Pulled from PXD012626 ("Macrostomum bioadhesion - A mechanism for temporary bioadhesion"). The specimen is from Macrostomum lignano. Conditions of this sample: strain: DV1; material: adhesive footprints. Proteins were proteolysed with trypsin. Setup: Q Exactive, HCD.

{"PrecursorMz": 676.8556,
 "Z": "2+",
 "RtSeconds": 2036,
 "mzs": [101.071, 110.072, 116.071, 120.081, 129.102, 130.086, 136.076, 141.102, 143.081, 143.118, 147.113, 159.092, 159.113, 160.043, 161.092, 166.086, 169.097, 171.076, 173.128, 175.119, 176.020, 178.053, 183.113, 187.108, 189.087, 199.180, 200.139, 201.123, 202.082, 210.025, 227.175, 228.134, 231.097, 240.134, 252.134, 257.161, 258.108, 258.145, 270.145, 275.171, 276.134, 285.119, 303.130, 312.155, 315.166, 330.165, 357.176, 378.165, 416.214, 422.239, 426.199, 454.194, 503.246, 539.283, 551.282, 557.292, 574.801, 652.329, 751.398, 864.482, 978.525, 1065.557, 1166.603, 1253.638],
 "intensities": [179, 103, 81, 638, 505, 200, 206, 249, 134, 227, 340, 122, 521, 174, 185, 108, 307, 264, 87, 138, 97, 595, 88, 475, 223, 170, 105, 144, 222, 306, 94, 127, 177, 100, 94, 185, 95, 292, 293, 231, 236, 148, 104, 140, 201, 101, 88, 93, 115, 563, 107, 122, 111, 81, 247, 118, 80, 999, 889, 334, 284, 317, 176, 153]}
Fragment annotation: {"y5": 652.33, "y6": 751.40, "imm F": 120.08, "y3": 422.24, "a2": 159.11, "y1-H2O": 129.10, "b2": 187.11, "y1": 147.11, "y7": 864.48, "y9": 1065.56, "b2-H2O": 169.10, "b3-H2O": 270.15, "y2-NH3": 258.15, "y8": 978.53, "ST-H2O internal": 171.08, "y4": 551.28, "FQ internal": 276.13, "y2": 275.17, "ST internal": 189.09, "SN internal": 202.08, "SNL internal": 315.17, "y1-NH3": 130.09, "y2-H2O": 257.16, "ST-CO internal": 161.09, "imm Q": 101.07, "TE internal": 231.10, "y10": 1166.60, "y11": 1253.64, "TSN-H2O internal": 285.12, "VT internal": 201.12, "VTE-H2O internal": 312.16, "NL internal": 228.13, "TSNL internal": 416.21, "NL-CO internal": 200.14, "TSN internal": 303.13, "VTE internal": 330.17, "TEF internal": 378.17, "b4-H2O": 357.18, "VT-H2O internal": 183.11, "VT-CO internal": 173.13, "y10-H2O++": 574.80}
Proposed sequence: VSTSNLVTEFQK
Reliability: 0.99
Could also be: nothing close
Calculated monoisotopic mass: 1351.6983 Da
Precursor mass error: -1.3 ppm
Explained intensity: 75%
Cleavages seen: 11 of 11
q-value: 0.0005
Precursor neutral mass: 1351.697 Da